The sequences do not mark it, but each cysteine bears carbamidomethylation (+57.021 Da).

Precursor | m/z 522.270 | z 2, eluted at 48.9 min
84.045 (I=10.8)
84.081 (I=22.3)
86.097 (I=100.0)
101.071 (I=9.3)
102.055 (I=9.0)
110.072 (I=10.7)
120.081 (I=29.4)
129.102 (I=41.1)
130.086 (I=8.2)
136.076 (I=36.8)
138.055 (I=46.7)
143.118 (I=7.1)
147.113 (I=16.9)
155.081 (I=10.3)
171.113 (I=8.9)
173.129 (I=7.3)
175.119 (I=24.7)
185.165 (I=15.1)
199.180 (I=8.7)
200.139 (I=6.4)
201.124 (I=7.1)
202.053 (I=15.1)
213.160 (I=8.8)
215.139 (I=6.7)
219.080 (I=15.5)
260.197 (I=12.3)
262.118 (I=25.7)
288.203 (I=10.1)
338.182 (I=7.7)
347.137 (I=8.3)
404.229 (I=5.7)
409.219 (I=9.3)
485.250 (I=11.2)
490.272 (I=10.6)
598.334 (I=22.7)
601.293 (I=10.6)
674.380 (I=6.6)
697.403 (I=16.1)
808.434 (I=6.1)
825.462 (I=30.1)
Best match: AM(+15.99)QVLFYR (0.99)
Mods: oxidation on M2
Matched intensity: 55%
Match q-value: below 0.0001
Protein: Proteasome subunit beta (100116961, A0A7M7G353)
Protein positions: 214-221
Protein's organism: Nasonia vitripennis
Residues whose order the peaks leave open: A1-M2
Labelled peaks: [(84.045, "immonium Q-NH3"), (86.097, "immonium L/I"), (101.071, "immonium Q"), (120.081, "immonium F"), (136.076, "immonium Y"), (155.081, "b2-CH4SO"), (175.119, "y1"), (185.165, "int(VL-CO)"), (213.160, "int(VL)"), (219.080, "b2"), (338.182, "y2"), (347.137, "b3"), (485.250, "y3"), (490.272, "prec-CH4SO^2"), (598.334, "y4"), (697.403, "y5"), (808.434, "y6-NH3"), (825.462, "y6")]

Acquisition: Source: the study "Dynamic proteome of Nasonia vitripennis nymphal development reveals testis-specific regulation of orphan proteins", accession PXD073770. The sample originates from Nasonia vitripennis. Cleavage enzyme: trypsin. Data acquired on Q Exactive HF.